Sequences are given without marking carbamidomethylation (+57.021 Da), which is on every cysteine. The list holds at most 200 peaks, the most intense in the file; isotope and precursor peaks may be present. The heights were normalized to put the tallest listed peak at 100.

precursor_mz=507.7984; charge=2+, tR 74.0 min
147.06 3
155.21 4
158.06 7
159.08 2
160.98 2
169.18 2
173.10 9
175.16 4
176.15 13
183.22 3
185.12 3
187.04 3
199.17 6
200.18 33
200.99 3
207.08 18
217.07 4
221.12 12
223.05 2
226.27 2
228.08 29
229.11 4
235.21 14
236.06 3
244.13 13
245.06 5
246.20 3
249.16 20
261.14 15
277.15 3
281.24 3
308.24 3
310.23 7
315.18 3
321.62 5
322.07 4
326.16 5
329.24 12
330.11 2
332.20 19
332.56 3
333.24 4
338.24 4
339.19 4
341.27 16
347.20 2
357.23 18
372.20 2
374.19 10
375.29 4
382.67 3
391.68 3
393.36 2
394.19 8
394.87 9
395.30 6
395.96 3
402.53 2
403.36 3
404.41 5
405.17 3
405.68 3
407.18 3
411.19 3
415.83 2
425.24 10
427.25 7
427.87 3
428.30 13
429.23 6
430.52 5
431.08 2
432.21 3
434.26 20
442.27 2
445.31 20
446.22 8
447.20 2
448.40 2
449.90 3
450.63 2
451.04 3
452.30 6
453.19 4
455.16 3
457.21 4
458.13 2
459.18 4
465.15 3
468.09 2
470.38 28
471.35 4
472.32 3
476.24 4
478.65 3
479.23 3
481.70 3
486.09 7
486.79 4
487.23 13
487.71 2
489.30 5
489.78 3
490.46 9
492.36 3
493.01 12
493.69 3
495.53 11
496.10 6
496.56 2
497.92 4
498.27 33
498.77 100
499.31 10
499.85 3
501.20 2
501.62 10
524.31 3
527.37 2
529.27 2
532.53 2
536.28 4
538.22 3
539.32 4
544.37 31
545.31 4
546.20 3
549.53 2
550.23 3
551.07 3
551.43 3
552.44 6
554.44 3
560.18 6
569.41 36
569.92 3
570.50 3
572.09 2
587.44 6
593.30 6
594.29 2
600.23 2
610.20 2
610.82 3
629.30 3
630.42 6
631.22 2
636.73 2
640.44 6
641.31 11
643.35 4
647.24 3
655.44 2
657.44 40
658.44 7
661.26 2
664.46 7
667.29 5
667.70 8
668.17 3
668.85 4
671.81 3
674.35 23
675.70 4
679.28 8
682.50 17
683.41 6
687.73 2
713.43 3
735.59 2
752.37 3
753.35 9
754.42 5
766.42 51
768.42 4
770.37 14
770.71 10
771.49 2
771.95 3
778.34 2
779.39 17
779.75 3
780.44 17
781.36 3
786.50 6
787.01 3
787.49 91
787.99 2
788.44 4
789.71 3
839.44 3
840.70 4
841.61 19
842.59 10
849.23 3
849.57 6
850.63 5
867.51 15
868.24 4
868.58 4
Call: NILSNVINK - confident, 98%
Monoisotopic mass: 1013.5869 Da
Precursor mass error: -4.6 ppm
Share of listed intensity explained: 25%
Stretches of unproven order: N1-I2, N5-V6
Matched peaks: y1 (147.06) | a2 (200.18) | b2 (228.08) | y2-NH3 (244.13) | y2 (261.14) | b3 (341.27) | y3-NH3 (357.23) | y3 (374.19) | b4 (428.30) | parent-H2O 2+ (498.77) | b5-H2O (524.31) | b6 (641.31) | y6 (674.35) | y7 (787.49)

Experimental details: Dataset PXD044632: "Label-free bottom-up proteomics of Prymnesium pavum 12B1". The sample is from Prymnesium parvum. Sample conditions: strain: 12B1; material: lyophilized cell pellet; extract: tryptic peptides (urea/SDS lysate). The protein sample was treated with trypsin for digestion. The mass spectrometer used was Orbitrap Fusion, with CID as the fragmentation method. Fragment m/z values are accurate only to about 0.5.